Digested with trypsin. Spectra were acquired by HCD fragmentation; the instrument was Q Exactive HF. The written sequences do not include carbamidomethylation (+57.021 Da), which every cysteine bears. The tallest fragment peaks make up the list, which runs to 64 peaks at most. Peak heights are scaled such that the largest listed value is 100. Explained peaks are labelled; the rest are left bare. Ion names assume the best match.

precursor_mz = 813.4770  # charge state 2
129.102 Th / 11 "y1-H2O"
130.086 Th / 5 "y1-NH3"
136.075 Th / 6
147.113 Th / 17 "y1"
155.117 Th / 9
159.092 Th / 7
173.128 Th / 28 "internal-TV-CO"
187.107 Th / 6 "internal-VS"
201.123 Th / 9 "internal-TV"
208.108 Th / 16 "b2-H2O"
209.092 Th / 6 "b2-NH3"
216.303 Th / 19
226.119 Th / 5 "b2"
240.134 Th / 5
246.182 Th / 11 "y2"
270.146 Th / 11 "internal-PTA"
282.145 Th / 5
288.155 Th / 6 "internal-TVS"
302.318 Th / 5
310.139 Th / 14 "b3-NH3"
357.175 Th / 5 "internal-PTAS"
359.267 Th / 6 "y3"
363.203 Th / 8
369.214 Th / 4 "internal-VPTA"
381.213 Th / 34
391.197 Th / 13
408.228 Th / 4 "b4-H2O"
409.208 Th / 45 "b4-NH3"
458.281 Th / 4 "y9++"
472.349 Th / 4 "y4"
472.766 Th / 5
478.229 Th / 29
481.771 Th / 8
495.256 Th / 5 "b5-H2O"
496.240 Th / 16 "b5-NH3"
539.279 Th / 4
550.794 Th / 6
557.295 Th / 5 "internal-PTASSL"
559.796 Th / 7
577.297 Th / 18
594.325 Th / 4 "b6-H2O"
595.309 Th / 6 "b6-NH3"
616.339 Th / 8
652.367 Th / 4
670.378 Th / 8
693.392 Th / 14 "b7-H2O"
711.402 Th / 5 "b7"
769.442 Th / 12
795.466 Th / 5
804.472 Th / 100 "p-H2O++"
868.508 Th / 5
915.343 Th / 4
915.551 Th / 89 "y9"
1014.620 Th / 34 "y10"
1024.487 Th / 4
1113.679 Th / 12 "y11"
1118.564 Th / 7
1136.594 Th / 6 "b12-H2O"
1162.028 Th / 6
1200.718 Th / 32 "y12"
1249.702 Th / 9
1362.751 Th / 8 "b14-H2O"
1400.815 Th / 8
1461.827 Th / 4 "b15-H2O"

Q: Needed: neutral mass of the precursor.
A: 1624.939 Da, found by subtracting 1.00728 from the m/z and multiplying the difference by 2.

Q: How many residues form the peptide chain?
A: 16 residues.

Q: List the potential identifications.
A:
1) QPTVSVVPTASSLLVK, very strong

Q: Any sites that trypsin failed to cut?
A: None present.

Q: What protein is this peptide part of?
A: LSU ribosomal protein L11P/L12 (QR46_4108, A0A132NP96), residues 68 to 83.

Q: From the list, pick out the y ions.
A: y1, y2, y3, y4, y9, y10, y11 and y12.